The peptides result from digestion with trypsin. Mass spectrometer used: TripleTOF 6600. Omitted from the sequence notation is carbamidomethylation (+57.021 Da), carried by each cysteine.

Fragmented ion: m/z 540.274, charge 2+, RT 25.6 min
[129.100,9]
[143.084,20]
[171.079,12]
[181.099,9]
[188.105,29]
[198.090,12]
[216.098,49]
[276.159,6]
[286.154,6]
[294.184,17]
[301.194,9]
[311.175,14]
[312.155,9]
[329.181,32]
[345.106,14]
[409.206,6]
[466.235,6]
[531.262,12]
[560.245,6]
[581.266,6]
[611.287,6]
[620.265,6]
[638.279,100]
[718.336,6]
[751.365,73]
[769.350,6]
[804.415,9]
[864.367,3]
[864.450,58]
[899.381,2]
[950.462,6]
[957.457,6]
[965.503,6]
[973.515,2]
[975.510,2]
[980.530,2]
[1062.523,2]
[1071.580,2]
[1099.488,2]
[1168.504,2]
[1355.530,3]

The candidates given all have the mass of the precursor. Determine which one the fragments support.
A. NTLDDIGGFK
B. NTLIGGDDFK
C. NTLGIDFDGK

B, i.e. NTLIGGDDFK. Number of matched b and y ions: 6 for A, 9 for B and 7 for C.

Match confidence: 99%
Identified fragments: a2 (188.105), b2-H2O (198.090), b2 (216.098), y2 (294.184), b3-H2O (311.175), b3-NH3 (312.155), b3 (329.181), internal-GGDD (345.106), y3 (409.206), precursor-H2O^2 (531.262), y5 (581.266), y6-H2O (620.265), y6 (638.279), y7 (751.365), b8-NH3 (769.350), y8 (864.450), y9 (965.503)